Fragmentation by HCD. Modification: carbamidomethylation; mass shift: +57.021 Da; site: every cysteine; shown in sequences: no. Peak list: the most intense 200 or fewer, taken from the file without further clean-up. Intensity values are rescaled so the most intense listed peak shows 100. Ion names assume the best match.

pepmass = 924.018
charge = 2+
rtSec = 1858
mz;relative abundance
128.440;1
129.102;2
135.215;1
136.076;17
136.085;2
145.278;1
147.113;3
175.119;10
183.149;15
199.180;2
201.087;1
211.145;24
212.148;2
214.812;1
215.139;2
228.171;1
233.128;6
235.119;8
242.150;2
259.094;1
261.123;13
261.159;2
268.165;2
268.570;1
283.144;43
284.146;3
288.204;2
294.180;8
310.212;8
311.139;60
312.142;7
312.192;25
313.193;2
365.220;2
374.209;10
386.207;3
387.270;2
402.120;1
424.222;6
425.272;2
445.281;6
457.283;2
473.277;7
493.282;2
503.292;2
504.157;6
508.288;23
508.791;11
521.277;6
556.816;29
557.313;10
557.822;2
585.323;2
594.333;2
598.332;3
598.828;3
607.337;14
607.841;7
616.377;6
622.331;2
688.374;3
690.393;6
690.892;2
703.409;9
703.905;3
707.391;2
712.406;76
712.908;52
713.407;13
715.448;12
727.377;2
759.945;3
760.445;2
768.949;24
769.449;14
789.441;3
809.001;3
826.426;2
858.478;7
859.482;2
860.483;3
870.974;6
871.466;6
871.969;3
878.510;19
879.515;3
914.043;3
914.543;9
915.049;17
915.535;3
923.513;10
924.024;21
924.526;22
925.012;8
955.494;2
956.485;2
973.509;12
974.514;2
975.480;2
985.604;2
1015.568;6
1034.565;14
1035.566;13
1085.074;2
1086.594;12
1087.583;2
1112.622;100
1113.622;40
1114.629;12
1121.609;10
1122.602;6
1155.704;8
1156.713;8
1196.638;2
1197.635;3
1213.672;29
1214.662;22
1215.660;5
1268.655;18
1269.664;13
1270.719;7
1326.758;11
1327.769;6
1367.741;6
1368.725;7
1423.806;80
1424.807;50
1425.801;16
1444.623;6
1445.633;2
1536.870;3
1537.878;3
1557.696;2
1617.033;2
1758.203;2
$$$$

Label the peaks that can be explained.
y(1): 175.119
y(2): 288.204
y(3): 387.270
y(5): 616.377
y(6): 715.448
y(7): 878.510
y(8): 1015.568
y(8)++: 508.288
y(9): 1112.622
y(9)++: 556.816
y(10): 1213.672
y(10)++: 607.337
y(11): 1326.758
y(12): 1423.806
y(12)++: 712.406
y(13)++: 768.949
b(2): 311.139
b(3): 424.222
b(4): 521.277
y(10)-NH3: 1196.638
y(10)-H2O++: 598.332
y(10)-NH3++: 598.828
y(12)-H2O++: 703.409
y(13)-H2O++: 759.945
a(2): 283.144
a(4): 493.282
internal LP-CO: 183.149
internal LP: 211.145
internal IT: 215.139
internal PH: 235.119
internal FL: 261.159
internal PIT-H2O: 294.180
internal PIT: 312.192
imm(Y): 136.076
internal LP isotope: 212.148
a(2) isotope: 284.146
b(2) isotope: 312.142
internal PIT isotope: 313.193
y(8)++ isotope: 508.791
y(9)++ isotope: 557.313
y(10)++ isotope: 607.841
y(12)-H2O++ isotope: 703.905
y(12)++ isotope: 712.908
y(12)++ 2nd isotope: 713.407
y(13)-H2O++ isotope: 760.445
y(13)++ isotope: 769.449
y(7) isotope: 879.515
y(9) isotope: 1113.622
y(9) 2nd isotope: 1114.629
y(10)-NH3 isotope: 1197.635
y(11) isotope: 1327.769
y(12) isotope: 1424.807
y(12) 2nd isotope: 1425.801

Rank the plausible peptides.
YFLPITPHYVTQVIR
Certainty: 0.99

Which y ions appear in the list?
y1, y2, y3, y5, y6, y7, y8, y9, y10, y11, y12 and y13.

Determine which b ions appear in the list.
b2, b3 and b4.